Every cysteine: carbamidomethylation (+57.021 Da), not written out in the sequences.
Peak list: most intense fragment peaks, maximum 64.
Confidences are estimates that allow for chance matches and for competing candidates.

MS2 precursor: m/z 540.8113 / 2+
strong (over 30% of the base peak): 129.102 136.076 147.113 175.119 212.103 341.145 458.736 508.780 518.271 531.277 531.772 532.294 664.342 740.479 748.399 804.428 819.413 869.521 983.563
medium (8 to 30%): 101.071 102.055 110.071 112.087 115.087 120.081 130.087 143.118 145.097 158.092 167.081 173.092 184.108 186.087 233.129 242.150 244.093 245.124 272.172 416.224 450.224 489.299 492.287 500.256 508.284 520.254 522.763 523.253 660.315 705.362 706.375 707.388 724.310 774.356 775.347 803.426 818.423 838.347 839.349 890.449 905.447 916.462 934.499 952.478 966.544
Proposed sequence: unidentified

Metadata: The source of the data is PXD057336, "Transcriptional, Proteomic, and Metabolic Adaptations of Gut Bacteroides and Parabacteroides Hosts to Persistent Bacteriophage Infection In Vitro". Enzyme used for proteolysis: trypsin. Instrument: Orbitrap Exploris 480; fragmentation: HCD.